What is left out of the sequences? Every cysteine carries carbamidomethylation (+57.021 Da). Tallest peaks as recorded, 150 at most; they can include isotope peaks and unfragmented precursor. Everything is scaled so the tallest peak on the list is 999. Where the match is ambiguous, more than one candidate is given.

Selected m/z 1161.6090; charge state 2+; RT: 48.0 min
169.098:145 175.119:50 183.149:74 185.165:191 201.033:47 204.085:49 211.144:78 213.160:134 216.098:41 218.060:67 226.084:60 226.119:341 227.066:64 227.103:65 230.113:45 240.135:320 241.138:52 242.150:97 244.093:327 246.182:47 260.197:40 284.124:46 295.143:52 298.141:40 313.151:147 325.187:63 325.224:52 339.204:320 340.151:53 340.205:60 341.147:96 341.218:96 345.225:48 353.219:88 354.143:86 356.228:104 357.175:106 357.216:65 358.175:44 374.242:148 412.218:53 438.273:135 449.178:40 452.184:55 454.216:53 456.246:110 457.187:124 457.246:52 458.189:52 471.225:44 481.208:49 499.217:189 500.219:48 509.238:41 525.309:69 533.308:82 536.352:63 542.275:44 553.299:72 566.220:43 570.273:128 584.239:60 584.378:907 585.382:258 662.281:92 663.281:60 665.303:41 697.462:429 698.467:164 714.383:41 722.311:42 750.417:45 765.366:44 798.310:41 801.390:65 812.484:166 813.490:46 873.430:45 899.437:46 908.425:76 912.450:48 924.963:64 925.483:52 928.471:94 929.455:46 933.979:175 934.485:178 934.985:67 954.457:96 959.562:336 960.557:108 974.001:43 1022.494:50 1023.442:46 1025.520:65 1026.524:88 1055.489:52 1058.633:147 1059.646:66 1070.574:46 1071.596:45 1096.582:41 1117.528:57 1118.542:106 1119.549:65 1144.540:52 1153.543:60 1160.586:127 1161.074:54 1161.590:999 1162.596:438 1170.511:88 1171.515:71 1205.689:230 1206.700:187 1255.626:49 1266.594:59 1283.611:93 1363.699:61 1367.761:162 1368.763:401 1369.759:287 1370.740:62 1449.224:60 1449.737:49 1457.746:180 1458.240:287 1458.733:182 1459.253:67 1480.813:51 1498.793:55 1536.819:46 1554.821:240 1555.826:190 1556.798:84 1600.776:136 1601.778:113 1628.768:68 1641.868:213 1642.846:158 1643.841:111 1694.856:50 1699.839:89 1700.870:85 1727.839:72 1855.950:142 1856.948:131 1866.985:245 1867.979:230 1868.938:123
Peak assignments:
584.38  y(5)
697.46  y(6)
1368.76  y(11)
959.56  y(8)
339.20  int. PLQ
1369.76  y(11) isotope
585.38  y(5) isotope
1866.99  y(16)
1554.82  y(13)
1867.98  y(16) isotope
1205.69  y(10)
1641.87  y(14)
185.17  a(2)
1555.83  y(13) isotope
499.22  int. PQSGE
1206.70  y(10) isotope
934.49  y(16)^2+ isotope
933.98  y(16)^2+
812.48  y(7)
698.47  y(6) isotope
374.24  y(3)
313.15  int. PQS
1058.63  y(9)
438.27  int. PLQV
213.16  b(2)
456.25  b(4)
960.56  y(8) isotope
357.18  int. LQD
356.23  y(3)-H2O
341.15  int. QDP
341.22  b(3)
954.46  b(9)
662.28  int. PQSGEY
553.30  b(5)
934.99  y(16)^2+ 2nd isotope
1059.65  y(9) isotope
357.22  y(3)-NH3
924.96  y(16)-H2O^2+
340.21  int. PLQ isotope
663.28  int. PQSGEY isotope
1117.53  b(10)
457.25  b(4) isotope
295.14  int. PQS-H2O
925.48  y(16)-NH3^2+
500.22  int. PQSGE isotope
246.18  y(2)
1536.82  y(13)-H2O
813.49  y(7) isotope
358.18  int. LQD isotope
509.24  int. FVFD
Suggested sequence: VLQDPQSGEYFVFDLPLQVK (prob. 0.99)
Modifications: none; Precursor mass error: +3.9 ppm; Matched intensity: 46%

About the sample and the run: Species of origin: Sus scrofa domesticus. Experimental condition: material: decellularized heart extracellular matrix hydrogel. The digesting enzyme was trypsin. Run on Q Exactive HF, fragmented with HCD.